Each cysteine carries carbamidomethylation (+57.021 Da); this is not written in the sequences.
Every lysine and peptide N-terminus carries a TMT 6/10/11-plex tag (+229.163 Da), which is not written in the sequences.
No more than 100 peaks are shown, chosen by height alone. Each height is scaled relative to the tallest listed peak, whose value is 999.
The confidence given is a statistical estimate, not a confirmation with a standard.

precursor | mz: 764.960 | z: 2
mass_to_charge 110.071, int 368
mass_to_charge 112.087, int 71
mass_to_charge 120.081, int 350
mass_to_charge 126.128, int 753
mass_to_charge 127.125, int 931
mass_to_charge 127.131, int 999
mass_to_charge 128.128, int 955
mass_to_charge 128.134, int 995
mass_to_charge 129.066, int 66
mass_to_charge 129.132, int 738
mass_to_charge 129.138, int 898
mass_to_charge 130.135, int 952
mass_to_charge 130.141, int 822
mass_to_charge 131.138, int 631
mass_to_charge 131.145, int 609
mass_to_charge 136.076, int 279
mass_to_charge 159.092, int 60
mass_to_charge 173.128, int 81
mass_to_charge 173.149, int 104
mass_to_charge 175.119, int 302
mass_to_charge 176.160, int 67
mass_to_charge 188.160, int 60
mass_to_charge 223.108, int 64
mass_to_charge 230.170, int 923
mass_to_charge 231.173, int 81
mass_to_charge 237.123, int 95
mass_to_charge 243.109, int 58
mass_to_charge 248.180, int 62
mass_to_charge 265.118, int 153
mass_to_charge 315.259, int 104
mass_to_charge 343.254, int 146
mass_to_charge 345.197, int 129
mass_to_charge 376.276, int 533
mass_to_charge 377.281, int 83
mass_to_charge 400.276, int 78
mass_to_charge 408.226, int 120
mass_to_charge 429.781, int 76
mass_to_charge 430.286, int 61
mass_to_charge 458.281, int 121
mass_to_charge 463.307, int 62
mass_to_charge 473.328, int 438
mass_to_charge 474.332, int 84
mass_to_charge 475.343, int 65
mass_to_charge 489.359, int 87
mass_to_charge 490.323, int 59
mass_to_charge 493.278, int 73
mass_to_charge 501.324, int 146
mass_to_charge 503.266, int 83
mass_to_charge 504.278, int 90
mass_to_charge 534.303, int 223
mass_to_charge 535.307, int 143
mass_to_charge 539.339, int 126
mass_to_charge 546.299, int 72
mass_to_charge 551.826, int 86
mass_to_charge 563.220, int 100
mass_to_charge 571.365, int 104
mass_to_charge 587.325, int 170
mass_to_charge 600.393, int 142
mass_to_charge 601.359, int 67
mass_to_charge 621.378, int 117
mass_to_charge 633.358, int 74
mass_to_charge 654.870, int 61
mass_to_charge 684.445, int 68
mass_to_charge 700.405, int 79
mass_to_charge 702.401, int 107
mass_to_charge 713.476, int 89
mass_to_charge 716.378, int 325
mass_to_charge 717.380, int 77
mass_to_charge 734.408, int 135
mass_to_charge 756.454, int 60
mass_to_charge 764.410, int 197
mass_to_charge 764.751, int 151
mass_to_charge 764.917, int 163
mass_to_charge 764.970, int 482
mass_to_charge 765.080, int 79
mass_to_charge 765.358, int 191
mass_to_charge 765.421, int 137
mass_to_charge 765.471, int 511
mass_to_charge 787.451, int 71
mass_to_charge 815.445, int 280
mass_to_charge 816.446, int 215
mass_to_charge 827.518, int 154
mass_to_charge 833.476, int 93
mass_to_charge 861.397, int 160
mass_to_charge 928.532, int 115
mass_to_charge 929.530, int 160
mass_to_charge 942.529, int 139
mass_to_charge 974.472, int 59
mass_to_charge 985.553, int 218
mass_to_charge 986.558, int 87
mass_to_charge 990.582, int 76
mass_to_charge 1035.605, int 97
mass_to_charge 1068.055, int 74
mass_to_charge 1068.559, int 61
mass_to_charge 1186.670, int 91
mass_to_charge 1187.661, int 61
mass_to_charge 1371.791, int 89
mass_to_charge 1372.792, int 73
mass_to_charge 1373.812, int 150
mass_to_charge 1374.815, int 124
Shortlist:
* LGTVLNYYK [99%]
Mods: only the fixed ones | Monoisotopic mass: 1527.9067 Da | Intensity explained: 60% | Bond coverage: 8 of 8 | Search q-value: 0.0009 | Neutral mass: 1527.905 Da | Termini: one end was not made by the enzyme | Residues the ladder does not order: none
Peak annotations: 376.276: y1; 539.339: y2; 702.401: y3; 929.530: y5; 1186.670: y8; 343.254: b1; 400.276: b2; 501.324: b3; 600.393: b4; 713.476: b5; 827.518: b6; 990.582: b7; 315.259: a1; 473.328: a3; 756.454: prec-NH3²⁺; 136.076: imm Y; 230.170: tag ion; 126.128: reporter; 127.125: reporter; 127.131: reporter; 128.128: reporter; 128.134: reporter; 129.132: reporter; 129.138: reporter; 130.135: reporter; 130.141: reporter; 131.138: reporter; 131.145: reporter; 231.173: tag ion isotope; 377.281: y1 isotope; 474.332: a3 isotope

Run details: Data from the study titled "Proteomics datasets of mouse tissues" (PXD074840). Source species: Mus musculus. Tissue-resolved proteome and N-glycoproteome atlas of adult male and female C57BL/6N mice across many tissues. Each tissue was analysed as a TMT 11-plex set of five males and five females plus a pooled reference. Conditions of this sample: strain: C57BL/6N; sex: male and female mixed in TMT set. Protein cleavage by trypsin. Recorded with HCD fragmentation (instrument: Orbitrap Exploris 240).